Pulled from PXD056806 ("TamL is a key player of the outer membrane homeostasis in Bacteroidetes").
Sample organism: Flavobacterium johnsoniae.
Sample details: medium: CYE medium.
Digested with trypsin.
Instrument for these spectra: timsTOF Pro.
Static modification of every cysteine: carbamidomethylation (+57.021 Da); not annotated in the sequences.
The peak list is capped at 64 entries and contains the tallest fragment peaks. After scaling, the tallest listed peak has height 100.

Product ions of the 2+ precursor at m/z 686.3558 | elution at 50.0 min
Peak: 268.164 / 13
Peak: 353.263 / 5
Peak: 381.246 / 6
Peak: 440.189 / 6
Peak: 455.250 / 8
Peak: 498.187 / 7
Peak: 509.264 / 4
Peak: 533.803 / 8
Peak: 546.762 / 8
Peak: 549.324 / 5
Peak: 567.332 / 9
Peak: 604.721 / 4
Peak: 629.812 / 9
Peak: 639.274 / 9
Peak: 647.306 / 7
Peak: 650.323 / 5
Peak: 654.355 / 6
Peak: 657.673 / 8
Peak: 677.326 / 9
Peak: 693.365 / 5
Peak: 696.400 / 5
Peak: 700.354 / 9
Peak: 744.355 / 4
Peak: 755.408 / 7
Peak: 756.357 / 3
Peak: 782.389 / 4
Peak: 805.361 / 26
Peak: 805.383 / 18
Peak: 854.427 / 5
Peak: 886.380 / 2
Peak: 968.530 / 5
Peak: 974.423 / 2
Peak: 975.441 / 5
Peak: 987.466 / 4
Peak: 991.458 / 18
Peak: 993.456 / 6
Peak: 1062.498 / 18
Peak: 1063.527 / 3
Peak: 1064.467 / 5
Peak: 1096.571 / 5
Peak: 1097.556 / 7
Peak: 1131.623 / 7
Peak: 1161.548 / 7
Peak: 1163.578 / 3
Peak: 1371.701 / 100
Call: LPVAWSASAADQR
P(correct): 99%
Modified residues: none; Cleavages seen: 7 of 12; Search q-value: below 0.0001; Source protein: RagB/SusD domain protein (Fjoh_2044, A5FI96); Organism: Flavobacterium johnsoniae; Neutral mass: 1370.697 Da
Peak assignments: 268.164 -> int(PVA), 381.246 -> b4, 549.324 -> b5-18, 567.332 -> b5, 629.812 -> y12^2, 647.306 -> y6, 654.355 -> b6, 805.383 -> y8, 974.423 -> y9-17, 991.458 -> y9, 1062.498 -> y10, 1161.548 -> y11, 1371.701 -> p